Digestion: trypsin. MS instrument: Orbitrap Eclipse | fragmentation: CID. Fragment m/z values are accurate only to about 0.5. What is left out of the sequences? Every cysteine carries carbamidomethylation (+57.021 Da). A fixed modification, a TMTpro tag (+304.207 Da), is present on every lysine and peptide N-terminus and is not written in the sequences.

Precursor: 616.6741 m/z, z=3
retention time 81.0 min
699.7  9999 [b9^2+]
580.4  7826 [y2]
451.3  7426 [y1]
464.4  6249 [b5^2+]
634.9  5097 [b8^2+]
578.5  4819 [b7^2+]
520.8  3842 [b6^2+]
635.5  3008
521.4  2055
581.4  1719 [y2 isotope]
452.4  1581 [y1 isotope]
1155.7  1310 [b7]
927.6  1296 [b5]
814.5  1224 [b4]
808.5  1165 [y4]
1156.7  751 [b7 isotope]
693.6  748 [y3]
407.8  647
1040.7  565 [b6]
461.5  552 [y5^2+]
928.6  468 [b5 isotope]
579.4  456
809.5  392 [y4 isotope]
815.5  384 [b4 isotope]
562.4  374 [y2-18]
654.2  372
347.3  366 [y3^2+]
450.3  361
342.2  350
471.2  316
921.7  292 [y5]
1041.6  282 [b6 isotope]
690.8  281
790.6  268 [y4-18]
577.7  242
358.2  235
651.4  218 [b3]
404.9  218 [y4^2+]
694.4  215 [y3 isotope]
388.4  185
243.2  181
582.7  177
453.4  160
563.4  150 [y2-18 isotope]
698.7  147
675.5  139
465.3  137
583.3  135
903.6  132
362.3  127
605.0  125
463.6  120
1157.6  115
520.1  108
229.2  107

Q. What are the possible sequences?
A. {"DACYILDLEK": "99%"}

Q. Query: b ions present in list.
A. b3, b4, b5, b6, b7, b8 and b9.

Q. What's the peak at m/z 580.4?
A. The peak at m/z 580.4 belongs to y2, i.e. the last 2 residues (EK), charge 1+.

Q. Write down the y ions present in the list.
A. y1, y2, y3, y4 and y5.